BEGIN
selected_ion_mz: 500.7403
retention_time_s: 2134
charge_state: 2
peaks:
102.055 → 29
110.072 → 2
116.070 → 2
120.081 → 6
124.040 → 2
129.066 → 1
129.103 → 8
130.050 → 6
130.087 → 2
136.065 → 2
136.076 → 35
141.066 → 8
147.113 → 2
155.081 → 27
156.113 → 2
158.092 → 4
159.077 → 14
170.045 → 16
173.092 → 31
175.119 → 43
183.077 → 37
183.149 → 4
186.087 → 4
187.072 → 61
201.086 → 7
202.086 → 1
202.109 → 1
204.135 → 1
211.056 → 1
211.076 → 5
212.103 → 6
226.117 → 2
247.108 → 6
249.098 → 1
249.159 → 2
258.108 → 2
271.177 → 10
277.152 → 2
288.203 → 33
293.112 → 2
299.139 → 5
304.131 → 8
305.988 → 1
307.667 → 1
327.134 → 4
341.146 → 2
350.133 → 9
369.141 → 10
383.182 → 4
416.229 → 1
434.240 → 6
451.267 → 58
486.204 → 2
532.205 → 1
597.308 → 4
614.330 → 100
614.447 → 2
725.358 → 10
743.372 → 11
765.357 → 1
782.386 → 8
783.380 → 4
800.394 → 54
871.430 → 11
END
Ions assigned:
y1 175.119
y2 288.203
y3 451.267
y4 614.330
y4++ 307.667
y5 743.372
y6 800.394
y7 871.430
b2 201.086
b3 258.108
y1-NH3 158.092
y2-NH3 271.177
y3-NH3 434.240
y4-NH3 597.308
y5-H2O 725.358
y6-H2O 782.386
b2-H2O 183.077
b4-H2O 369.141
b5-H2O 532.205
a1 102.055
a2 173.092
internal AG 129.066
internal GE-CO 159.077
internal GE 187.072
internal YL-CO 249.159
internal YL 277.152
internal EY 293.112
internal YY-CO 299.139
internal YY 327.134
internal GEY 350.133
Y immonium 136.076
Sequence: EAGEYYLR, probability 0.99
Formula: C45H65N11O15
Calculated mass: 999.4662 Da
Mass error: -0.1 ppm
Matched intensity: 81%
Source protein: Ribosome maturation factor RimP (rimP, Q18BH3)
Location: 32-39
Precursor neutral mass: 999.466 Da
Stretches of unproven order: none

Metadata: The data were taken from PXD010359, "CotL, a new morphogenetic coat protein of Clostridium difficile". The sample under study is from Clostridioides difficile 630. Conditions of this sample: strain: 630; material: spores; extract: total spore proteins, urea 8 M. Proteins were digested with trypsin. Instrument used: Q Exactive HF. Fragmentation used: HCD.